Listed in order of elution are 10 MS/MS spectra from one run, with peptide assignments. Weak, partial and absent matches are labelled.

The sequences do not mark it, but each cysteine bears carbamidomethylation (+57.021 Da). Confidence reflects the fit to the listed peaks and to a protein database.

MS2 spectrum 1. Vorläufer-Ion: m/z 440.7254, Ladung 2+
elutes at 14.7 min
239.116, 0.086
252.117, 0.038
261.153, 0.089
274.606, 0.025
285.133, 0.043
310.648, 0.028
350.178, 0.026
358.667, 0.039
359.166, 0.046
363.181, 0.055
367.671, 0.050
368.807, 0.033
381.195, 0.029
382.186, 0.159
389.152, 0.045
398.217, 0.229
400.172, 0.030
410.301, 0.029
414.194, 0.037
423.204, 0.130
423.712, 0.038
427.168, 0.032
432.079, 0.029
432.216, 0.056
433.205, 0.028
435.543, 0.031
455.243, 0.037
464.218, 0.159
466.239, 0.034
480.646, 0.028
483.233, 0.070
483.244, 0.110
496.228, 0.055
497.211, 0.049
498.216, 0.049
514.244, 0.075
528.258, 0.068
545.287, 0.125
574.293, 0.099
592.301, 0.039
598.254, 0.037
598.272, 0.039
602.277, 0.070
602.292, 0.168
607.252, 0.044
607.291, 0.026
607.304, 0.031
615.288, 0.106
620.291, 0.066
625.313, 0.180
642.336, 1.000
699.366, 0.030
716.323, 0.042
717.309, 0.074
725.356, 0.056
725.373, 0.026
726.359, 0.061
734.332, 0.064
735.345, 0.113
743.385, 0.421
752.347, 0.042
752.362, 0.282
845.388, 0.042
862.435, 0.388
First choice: HTPFHNK
Match confidence: almost certain, 99%
Formula: C40H57N13O10
Theoretical neutral mass: 879.4351 Da
Backbone bonds with an ion: 6 of 6
Protein's organism: Chryseobacterium nematophagum
Peaks accounted for: 261.15 is y2; 398.22 is y3; 545.29 is y4; 642.34 is y5; 743.39 is y6; 239.12 is b2; 483.23 is b4; 620.29 is b5; 310.65 is b5++; 734.33 is b6; 367.67 is b6++; 381.20 is y3-NH3; 528.26 is y4-NH3; 625.31 is y5-NH3; 725.37 is y6-H2O; 726.36 is y6-NH3; 602.28 is b5-H2O; 716.32 is b6-H2O; 717.31 is b6-NH3; 358.67 is b6-H2O++; 592.30 is a5; 432.22 is precursor-NH3++; 285.13 is int FH; 382.19 is int PFH; 496.23 is int PFHN

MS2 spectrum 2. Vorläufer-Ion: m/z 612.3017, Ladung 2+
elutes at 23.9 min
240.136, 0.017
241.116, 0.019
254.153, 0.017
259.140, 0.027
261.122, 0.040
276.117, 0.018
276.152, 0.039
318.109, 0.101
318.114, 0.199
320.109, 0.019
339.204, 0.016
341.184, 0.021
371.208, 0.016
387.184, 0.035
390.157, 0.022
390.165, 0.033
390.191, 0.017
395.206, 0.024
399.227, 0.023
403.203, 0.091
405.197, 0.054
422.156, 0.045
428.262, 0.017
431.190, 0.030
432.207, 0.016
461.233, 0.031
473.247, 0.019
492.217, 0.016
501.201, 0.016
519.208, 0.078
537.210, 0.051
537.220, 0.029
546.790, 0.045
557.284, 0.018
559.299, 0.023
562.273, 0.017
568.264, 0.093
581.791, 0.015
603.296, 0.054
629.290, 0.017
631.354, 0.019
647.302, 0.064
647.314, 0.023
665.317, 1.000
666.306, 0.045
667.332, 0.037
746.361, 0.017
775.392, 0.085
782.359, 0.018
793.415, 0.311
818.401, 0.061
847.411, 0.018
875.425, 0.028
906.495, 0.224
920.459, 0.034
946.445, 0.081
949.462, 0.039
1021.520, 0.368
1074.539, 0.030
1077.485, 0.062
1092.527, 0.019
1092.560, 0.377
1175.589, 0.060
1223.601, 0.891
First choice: MADLKPYEEK
Match confidence: almost certain, 99%
Formula: C54H86N12O18S
Theoretical neutral mass: 1222.5904 Da
Backbone bonds with an ion: 9 of 9
Peaks accounted for: 276.15 is y2; 405.20 is y3; 568.26 is y4; 665.32 is y5; 793.42 is y6; 906.50 is y7; 1021.52 is y8; 1092.56 is y9; 546.79 is y9++; 318.11 is b3; 431.19 is b4; 559.30 is b5; 1077.49 is b9; 387.18 is y3-H2O; 647.30 is y5-H2O; 775.39 is y6-H2O; 1074.54 is y9-H2O; 403.20 is a4; 603.30 is precursor-H2O++; 1223.60 is precursor; 261.12 is int PY; 390.17 is int PYE; 422.16 is int YEE; 519.21 is int PYEE

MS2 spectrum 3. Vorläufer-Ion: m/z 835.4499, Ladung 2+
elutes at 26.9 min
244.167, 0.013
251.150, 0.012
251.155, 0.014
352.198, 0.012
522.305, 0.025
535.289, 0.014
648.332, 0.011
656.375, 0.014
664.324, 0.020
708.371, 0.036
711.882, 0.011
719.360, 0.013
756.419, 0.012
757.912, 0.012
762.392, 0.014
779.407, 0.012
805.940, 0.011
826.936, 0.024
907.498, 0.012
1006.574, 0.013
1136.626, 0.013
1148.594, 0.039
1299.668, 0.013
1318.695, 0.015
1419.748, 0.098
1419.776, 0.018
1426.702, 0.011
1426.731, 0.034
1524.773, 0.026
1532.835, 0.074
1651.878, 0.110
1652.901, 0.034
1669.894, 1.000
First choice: HLTGIGEAKVEYGAPK
Match confidence: almost certain, 99%
Formula: C75H120N20O23
Theoretical neutral mass: 1668.8835 Da
Backbone bonds with an ion: 11 of 15
Protein's organism: Chryseobacterium nematophagum
Peaks accounted for: 244.17 is y2; 535.29 is y5; 664.32 is y6; 1148.59 is y11; 1318.70 is y13; 1419.75 is y14; 1532.84 is y15; 251.15 is b2; 352.20 is b3; 522.31 is b5; 708.37 is b7; 779.41 is b8; 907.50 is b9; 1006.57 is b10; 1426.73 is b14; 762.39 is b15++; 757.91 is y15-H2O++; 826.94 is precursor-NH3++; 1669.89 is precursor

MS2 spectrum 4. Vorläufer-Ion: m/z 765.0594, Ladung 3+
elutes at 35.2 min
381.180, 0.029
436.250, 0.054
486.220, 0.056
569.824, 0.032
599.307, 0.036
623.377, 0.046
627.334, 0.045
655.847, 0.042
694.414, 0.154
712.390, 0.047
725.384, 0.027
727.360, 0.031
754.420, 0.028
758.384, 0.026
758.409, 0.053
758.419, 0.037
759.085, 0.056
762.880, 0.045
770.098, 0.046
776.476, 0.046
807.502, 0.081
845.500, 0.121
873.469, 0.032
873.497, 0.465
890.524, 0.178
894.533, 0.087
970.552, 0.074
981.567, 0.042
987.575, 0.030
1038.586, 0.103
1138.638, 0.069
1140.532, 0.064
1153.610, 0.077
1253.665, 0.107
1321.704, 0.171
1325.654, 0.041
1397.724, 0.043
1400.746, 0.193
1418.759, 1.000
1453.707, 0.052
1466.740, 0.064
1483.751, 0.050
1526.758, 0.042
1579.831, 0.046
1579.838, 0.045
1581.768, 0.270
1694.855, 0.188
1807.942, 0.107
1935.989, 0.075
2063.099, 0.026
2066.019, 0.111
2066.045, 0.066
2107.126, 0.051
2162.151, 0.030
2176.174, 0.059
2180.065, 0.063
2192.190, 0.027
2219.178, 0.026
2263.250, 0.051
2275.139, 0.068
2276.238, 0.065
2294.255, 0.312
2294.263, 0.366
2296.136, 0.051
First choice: INEELIGAQGKPQEIDGYYR
Match confidence: highly likely, 90%
Formula: C101H157N27O34
Theoretical neutral mass: 2292.1386 Da
Backbone bonds with an ion: 9 of 19
Protein's organism: Chryseobacterium nematophagum
Peaks accounted for: 1140.53 is y9; 1325.65 is y11; 1453.71 is y12; 727.36 is y12++; 762.88 is y13++; 1581.77 is y14; 1694.86 is y15; 1807.94 is y16; 2066.02 is y18; 2180.07 is y19; 486.22 is b4; 599.31 is b5; 712.39 is b6

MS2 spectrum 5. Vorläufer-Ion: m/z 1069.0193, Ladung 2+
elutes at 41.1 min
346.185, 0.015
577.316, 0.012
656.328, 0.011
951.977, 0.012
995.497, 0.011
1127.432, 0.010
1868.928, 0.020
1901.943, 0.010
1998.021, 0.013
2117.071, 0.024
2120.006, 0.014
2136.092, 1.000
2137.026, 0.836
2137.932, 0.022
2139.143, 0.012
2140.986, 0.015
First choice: ILNADEIIKDQEMYDGNR
Match confidence: about even, 60%
Peaks accounted for: 346.19 is y3; 1127.43 is y9; 656.33 is b6; 2137.03 is precursor

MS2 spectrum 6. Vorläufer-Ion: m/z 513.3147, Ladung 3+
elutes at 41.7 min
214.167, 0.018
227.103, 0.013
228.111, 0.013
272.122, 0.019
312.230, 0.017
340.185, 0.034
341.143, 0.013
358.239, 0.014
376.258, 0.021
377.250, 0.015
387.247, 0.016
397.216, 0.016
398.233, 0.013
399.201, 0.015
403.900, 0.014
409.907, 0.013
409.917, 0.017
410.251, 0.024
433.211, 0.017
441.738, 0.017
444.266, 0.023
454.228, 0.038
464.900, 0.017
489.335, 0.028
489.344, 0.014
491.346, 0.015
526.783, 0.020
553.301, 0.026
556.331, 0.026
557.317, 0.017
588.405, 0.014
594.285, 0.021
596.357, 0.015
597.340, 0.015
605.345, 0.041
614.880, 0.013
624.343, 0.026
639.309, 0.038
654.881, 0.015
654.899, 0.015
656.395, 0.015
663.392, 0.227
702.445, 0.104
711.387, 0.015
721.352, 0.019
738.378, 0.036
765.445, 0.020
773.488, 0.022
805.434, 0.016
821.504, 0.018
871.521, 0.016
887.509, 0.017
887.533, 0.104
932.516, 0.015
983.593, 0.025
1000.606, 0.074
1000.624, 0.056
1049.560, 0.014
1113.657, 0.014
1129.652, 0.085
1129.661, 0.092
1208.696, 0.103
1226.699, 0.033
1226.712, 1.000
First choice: LVVPEINANVLTKK
Match confidence: almost certain, 99%
Formula: C70H124N18O20
Theoretical neutral mass: 1536.9239 Da
Backbone bonds with an ion: 10 of 13
Protein's organism: Chryseobacterium nematophagum
Peaks accounted for: 376.26 is y3; 489.34 is y4; 588.41 is y5; 702.45 is y6; 773.49 is y7; 387.25 is y7++; 887.53 is y8; 444.27 is y8++; 1000.61 is y9; 1129.66 is y10; 1226.71 is y11; 663.39 is y12++; 312.23 is b3; 765.45 is b7; 358.24 is y3-H2O; 983.59 is y9-NH3; 556.33 is y10-H2O++; 1208.70 is y11-H2O; 605.35 is y11-NH3++; 654.88 is y12-NH3++; 932.52 is b9-H2O; 227.10 is int PE; 340.19 is int PEI; 399.20 is int NANV; 454.23 is int PEIN; 639.31 is int PEINAN

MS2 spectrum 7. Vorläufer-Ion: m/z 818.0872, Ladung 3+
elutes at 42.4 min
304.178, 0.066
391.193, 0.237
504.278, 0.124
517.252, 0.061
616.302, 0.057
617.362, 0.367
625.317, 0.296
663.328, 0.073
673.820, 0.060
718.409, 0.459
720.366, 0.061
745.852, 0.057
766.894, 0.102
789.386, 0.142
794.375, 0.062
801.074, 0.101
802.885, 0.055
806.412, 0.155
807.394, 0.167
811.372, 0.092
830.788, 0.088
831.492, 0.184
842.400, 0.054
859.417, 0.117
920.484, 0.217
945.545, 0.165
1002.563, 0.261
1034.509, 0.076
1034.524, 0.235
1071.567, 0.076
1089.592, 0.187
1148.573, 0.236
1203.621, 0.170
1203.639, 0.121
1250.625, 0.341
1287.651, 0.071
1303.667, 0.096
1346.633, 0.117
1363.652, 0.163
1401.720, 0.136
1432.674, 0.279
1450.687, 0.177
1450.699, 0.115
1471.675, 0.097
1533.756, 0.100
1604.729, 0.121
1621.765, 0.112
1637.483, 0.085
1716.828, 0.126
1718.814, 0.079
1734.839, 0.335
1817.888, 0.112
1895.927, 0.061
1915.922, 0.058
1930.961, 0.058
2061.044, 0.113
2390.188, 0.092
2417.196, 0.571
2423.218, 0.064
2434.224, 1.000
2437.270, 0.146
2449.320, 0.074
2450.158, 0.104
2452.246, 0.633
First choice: FRLSDTSINNTNSGNLTLIDTR
Match confidence: almost certain, 99%
Formula: C102H170N32O38
Theoretical neutral mass: 2451.2354 Da
Backbone bonds with an ion: 15 of 21
Peaks accounted for: 391.19 is y3; 504.28 is y4; 617.36 is y5; 718.41 is y6; 831.49 is y7; 945.55 is y8; 1002.56 is y9; 1089.59 is y10; 1203.64 is y11; 766.89 is y14++; 304.18 is b2; 720.37 is b6; 807.39 is b7; 920.48 is b8; 1034.52 is b9; 1148.57 is b10; 625.32 is b11++; 1363.65 is b12; 1450.69 is b13; 1621.77 is b15; 811.37 is b15++; 1734.84 is b16; 1071.57 is y10-H2O; 1287.65 is y12-NH3; 1401.72 is y13-NH3; 789.39 is b7-H2O; 616.30 is b11-H2O++; 1346.63 is b12-NH3; 673.82 is b12-NH3++; 1432.67 is b13-H2O; 745.85 is b14-NH3++; 1604.73 is b15-NH3; 1716.83 is b16-H2O; 859.42 is b16-NH3++; 1817.89 is b17-H2O; 1930.96 is b18-H2O; 2452.25 is precursor

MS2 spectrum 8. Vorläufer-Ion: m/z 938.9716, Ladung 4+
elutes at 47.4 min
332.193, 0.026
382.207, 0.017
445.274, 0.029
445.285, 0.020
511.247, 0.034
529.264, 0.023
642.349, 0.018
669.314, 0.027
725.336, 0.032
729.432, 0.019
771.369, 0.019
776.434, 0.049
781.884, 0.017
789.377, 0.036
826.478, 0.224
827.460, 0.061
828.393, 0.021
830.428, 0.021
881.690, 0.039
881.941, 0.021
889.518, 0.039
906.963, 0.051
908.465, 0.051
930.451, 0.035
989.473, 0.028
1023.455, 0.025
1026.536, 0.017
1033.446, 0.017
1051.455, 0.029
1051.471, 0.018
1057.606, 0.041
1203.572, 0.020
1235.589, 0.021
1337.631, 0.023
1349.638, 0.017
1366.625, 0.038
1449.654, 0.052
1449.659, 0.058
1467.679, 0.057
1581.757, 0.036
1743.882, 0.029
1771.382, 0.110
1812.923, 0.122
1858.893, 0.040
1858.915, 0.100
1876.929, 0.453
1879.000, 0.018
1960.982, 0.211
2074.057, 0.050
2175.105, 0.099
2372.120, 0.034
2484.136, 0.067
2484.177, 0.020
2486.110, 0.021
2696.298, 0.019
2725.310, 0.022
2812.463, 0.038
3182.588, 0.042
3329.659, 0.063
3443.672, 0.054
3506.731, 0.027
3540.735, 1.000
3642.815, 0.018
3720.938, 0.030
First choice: LVPNFTLDKNTGDYTITDNTRDSNPALCSVGLIK
Match confidence: highly likely, 90%
Formula: C162H262N44O56S
Theoretical neutral mass: 3751.8727 Da
Backbone bonds with an ion: 11 of 33
Peaks accounted for: 776.43 is y7; 889.52 is y8; 1057.61 is y10; 1960.98 is y18; 2074.06 is y19; 2175.11 is y20; 2725.31 is y25; 3182.59 is y29; 3329.66 is y30; 3443.67 is y31; 3540.74 is y32; 2696.30 is b24; 1876.93 is b17-NH3

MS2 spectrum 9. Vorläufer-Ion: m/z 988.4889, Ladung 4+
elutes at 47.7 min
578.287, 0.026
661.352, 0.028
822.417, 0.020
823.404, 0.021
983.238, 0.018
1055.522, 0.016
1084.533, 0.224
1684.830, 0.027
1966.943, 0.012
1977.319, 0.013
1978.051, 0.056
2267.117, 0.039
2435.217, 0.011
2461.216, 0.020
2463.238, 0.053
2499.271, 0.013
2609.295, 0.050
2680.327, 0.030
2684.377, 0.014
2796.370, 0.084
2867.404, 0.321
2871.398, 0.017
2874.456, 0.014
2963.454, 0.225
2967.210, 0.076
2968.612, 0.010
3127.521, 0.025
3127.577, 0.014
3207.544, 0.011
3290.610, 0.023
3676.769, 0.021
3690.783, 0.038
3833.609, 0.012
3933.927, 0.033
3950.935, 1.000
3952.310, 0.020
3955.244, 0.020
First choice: FLEENIESRPLWKPMHMQPVFADAPYYGGTVAEK
Match confidence: about even, 60%
Peaks accounted for: 661.35 is y7; 1084.53 is y10; 578.29 is y11++; 1684.83 is y16; 3690.78 is y32; 2267.12 is b18; 2463.24 is b20; 2796.37 is b23; 2867.40 is b24; 3127.52 is b26; 3290.61 is b27; 3950.94 is precursor

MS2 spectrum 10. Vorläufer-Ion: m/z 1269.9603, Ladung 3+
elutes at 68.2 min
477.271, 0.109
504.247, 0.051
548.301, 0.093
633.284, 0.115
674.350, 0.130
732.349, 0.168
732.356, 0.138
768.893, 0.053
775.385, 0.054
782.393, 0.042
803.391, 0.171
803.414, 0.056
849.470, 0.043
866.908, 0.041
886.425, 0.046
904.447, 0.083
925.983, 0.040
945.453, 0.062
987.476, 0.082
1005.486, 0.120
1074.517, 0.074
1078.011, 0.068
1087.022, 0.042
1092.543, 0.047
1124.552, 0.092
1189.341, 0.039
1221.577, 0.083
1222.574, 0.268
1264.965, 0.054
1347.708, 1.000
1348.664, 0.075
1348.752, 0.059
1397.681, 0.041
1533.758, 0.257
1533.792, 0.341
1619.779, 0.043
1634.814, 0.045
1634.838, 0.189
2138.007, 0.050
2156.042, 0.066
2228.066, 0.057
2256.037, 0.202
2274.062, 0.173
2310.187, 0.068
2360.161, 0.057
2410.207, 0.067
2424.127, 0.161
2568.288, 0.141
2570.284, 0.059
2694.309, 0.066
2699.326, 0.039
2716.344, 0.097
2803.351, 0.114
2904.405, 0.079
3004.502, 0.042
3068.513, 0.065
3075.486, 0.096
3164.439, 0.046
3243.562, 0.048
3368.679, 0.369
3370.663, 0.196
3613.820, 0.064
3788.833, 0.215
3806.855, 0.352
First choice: FQVEEVATTSFGTTGSSTQTLTWPTAQTSTIATGATK selected as M+1
Match confidence: highly likely, 90%
Formula: C165H260N42O61
Theoretical neutral mass: 3805.8534 Da
Backbone bonds with an ion: 14 of 36
Peaks accounted for: 477.27 is y5; 548.30 is y6; 849.47 is y9; 1347.71 is y14; 674.35 is y14++; 1533.79 is y15; 1634.84 is y16; 2410.21 is y24; 2568.29 is y26; 3004.50 is y30; 3075.49 is y31; 504.25 is b4; 633.28 is b5; 732.36 is b6; 803.39 is b7; 904.45 is b8; 1005.49 is b9; 1397.68 is b13; 2274.06 is b22; 886.43 is b8-H2O; 987.48 is b9-H2O; 1074.52 is b10-H2O; 1221.58 is b11-H2O; 1222.57 is b11-NH3; 2156.04 is b21-NH3; 2256.04 is b22-H2O; 3806.86 is precursor

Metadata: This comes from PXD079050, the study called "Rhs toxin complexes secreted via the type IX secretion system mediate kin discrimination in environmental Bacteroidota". In terms of species, the sample is from Chryseobacterium nematophagum. Recorded for this sample: material: culture supernatant (secreted proteins); genotype: wild type; time: overnight culture; extract: TCA precipitation. Proteolysis: trypsin. Acquisition instrument: timsTOF HT.